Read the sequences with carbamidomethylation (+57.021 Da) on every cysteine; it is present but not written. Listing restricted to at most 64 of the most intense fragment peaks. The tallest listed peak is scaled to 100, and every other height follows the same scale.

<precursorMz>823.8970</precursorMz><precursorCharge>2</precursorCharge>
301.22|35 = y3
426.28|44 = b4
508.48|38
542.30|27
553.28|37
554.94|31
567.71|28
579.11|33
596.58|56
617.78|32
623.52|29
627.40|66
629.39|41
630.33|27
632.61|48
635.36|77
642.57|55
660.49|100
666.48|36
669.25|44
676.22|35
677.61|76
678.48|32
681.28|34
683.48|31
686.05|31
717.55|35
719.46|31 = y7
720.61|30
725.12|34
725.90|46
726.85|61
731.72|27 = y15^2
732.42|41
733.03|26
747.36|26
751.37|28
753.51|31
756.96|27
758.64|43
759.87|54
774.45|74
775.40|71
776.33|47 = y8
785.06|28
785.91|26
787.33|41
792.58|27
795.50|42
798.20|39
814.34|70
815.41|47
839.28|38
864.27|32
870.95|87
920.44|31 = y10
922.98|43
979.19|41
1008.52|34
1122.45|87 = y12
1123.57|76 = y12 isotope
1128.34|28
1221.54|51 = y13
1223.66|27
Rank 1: ALLQVDSGSGSDSEPGK
Conf.: firm
Mods: none
Elemental formula: C67H111N19O29
Calculated mass: 1645.7795 Da
Cleavages seen: 7 of 16
Protein: G kinase-anchoring protein 1 (GKAP1, Q5VSY0)
Residues: 17-33
Order not fixed by the main ion series: A1-L2, L3-Q4, D6-S7, G8-S9, S11-E14, P15-K17

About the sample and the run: The sample derives from Homo sapiens. Conditions of this sample: strain: HEK293 Flp-In T-REx; material: centrosome-nucleus complexes; extract: streptavidin pull-down (BioID). Digestion was done with trypsin. Mass spectrometer: Orbitrap Fusion. Fragmentation method: CID. Expect fragment mass errors of up to 0.5 m/z.